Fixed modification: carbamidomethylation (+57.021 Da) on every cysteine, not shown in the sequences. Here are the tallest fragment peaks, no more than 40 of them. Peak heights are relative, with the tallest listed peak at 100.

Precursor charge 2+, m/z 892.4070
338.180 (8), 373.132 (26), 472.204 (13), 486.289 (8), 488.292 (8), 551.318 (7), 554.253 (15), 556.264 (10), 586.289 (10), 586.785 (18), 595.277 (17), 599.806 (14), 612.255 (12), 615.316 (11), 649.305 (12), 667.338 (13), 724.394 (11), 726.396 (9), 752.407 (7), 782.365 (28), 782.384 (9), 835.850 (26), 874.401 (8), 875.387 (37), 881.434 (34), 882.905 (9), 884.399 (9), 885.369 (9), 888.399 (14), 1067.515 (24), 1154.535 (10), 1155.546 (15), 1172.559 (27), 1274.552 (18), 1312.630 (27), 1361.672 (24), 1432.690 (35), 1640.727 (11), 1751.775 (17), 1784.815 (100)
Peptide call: DQEVSASWVDITDYR (confidence 0.99)
PTMs: none | Formula: C77H114N20O29 | Theoretical neutral mass: 1782.8061 Da | Precursor mass error: -3.7 ppm | Matched intensity: 30% | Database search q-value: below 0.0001 | Source protein: Inter-alpha-trypsin inhibitor heavy chain H3-like (LOC113110943, A0A6P6QBW9) | Protein positions: 857-871 | Measured neutral mass: 1782.799 Da | Residues whose order the peaks leave open: D1-E3, S5-A6, T12-D13, Y14-R15
Fragment matches:
338.180	y2
373.132	b3
472.204	b4
554.253	y4
612.255	b6-H2O
667.338	y5
782.365	y6
881.434	y7
885.369	b8-H2O
1067.515	y8
1154.535	y9
1312.630	y11

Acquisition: Protein cleavage by trypsin. For these measurements the instrument was timsTOF Pro.